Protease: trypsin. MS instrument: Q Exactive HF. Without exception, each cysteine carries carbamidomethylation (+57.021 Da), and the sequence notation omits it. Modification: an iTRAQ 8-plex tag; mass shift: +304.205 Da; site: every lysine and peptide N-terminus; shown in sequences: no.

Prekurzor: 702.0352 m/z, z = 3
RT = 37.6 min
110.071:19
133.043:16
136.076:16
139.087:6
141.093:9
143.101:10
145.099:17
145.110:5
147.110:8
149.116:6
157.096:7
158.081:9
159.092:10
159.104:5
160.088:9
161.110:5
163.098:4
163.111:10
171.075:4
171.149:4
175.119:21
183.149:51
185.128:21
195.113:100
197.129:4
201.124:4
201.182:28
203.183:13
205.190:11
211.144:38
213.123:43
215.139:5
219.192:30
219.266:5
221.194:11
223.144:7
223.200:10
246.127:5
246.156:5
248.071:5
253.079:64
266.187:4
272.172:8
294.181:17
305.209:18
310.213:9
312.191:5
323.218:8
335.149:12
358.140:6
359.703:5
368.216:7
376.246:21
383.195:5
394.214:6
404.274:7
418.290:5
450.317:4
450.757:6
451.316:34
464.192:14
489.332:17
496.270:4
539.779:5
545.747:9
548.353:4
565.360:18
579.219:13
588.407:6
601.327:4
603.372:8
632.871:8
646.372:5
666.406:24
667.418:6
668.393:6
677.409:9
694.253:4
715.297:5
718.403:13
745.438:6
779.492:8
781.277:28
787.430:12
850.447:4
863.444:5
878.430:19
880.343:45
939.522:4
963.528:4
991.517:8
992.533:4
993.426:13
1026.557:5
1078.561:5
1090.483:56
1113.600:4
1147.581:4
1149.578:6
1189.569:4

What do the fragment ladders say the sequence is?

The precursor ion at m/z 702.0352 carries charge 3+, so its neutral mass is 2103.084 Da.

y ladder as read from the C-terminus, with water plus a proton (19.018) as the base:
y1 451.316: +432.298 = K(+304.21)
y2 565.360: +114.044 = N
y3 666.406: +101.046 = T
y4 779.492: +113.086 = L/I
y5 939.522: +160.030 = C(+57.02)
y6 1026.557: +87.035 = S
y7 1113.600: +87.043 = S
Delta (MH+ - last y): 990.49 = a gap, not read here

The b-ion series, read from the N-terminus, with a start of 1.007 (one proton):
b1 376.246: +375.239 = A with the terminal +304.21
b2 489.332: +113.086 = L/I
b3 603.372: +114.040 = N
b4 718.403: +115.031 = D
b5 878.430: +160.027 = C(+57.02)
b6 991.517: +113.087 = L/I
b7 1078.561: +87.044 = S

With a calculated mass of 2103.091 Da, AINDCLSSCLTNK is the matched peptide. The steps do not tell L from I, so the letters chosen there are not shown by the ladders.

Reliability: 0.99
Peak annotations:
133.043: immonium C(cam)
376.246: b1
451.316: y1
489.332: b2
565.360: y2
603.372: b3
666.406: y3
718.403: b4
779.492: y4
878.430: b5
939.522: y5
963.528: a6
991.517: b6
1026.557: y6
1078.561: b7
1113.600: y7
1147.581: b8-H2O